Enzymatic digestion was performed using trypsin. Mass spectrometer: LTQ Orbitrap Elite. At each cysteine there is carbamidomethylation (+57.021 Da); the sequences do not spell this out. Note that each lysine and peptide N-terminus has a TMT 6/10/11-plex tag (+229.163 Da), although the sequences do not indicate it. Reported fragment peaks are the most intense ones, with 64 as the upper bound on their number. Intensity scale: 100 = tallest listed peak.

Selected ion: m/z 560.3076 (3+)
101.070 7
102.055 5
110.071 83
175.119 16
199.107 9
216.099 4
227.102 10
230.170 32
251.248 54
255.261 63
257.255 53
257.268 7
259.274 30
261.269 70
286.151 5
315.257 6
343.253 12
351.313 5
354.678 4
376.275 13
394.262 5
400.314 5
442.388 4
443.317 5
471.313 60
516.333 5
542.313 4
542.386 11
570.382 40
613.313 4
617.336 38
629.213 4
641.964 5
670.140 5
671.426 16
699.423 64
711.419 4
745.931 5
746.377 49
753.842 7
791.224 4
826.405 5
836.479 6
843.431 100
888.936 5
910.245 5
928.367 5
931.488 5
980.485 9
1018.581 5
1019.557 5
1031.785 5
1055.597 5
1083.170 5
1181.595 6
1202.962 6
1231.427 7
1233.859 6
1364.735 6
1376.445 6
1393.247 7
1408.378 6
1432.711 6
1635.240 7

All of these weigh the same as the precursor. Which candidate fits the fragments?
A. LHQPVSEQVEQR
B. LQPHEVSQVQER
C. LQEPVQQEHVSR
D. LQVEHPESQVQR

The peptide is LQVEHPESQVQR (D). Matched b and y ion counts: 2 for A, 4 for B, 3 for C and 10 for D.

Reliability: 99%
Fragment matches: 843.431 [y7], 110.071 [imm(H)], 699.423 [b4], 471.313 [b2], 746.377 [y6], 570.382 [b3], 617.336 [y5], 230.170 [whole tag], 175.119 [y1], 671.426 [a4], 343.253 [b1], 542.386 [a3], 227.102 [internal-PE], 980.485 [y8], 199.107 [internal-PE-CO], 101.070 [imm(Q)], 836.479 [b5], 315.257 [a1], 102.055 [imm(E)], 286.151 [y2-NH3], 826.405 [y7-NH3], 443.317 [a2], 216.099 [internal-SQ]